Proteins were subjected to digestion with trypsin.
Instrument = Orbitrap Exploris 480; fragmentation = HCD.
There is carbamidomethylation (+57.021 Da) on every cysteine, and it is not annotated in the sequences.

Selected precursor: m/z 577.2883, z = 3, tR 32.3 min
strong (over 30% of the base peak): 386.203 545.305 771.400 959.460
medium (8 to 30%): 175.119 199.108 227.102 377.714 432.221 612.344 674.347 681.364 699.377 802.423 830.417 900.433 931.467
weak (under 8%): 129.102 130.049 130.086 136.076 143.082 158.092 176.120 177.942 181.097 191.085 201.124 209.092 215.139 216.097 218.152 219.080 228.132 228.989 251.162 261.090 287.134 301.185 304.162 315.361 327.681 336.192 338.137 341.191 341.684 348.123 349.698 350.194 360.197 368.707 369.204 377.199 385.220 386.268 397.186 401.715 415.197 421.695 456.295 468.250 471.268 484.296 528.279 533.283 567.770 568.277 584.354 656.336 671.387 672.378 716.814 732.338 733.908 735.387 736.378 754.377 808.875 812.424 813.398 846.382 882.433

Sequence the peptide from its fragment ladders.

A precursor at m/z 577.2883 with charge 3+ means a neutral mass of 1728.843 Da.

y series | from C-terminus | start H2O + H+ (19.018):
y1 175.119: +156.101 = R
y2 304.162: +129.043 = E
y3 432.221: +128.059 = Q
y4 545.305: +113.084 = L/I
y5 674.347: +129.042 = E
y6 771.400: +97.053 = P
MH+ exceeds the last y ion by 958.45, corresponding to a gap, left open

b series read N-terminus first; origin at a proton (1.007):
b? 385.220: +384.213 = a gap, left open
b? 612.344: +227.124 = maybe A + R, or L/I + N, or Q + V; order not shown
b? 699.377: +87.033 = S
b? 830.417: +131.040 = M
b? 959.460: +129.043 = E

Combined: <384.213><227.124>SMEPELQER. These steps give only the mass of each gap. L is written for L/I.

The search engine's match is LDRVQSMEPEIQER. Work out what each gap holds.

The gap of 384.213 is LDR, calculated 384.212.
The gap of 227.124 is VQ, calculated 227.127.
Peptide mass: 1728.846 Da (calculated).

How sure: secure
Matched peaks:
ion	m/z
y1	175.119
y2	304.162
y3	432.221
y4	545.305
y5	674.347
y6	771.400
y6++	386.203
b3	385.220
b5	612.344
b6	699.377
b6++	350.194
b7	830.417
b8	959.460
y1-NH3	158.092
y2-NH3	287.134
y3-NH3	415.197
y4-NH3	528.279
y5-H2O	656.336
y6-NH3	754.377
y6-H2O++	377.199
y7-H2O	882.433
b6-H2O	681.364
b6-H2O++	341.191
b7-NH3	813.398
a2	201.124
a5	584.354
a6	671.387
a7	802.423
a8	931.467
int(SM-CO)	191.085
int(EP-CO)	199.108
int(EP-H2O)	209.092
int(QS)	216.097
int(SM)	219.080
int(EP)	227.102
int(VQ)	228.132
int(ME)	261.090
int(SME)	348.123
int(RVQS)	471.268
y1 13C	176.120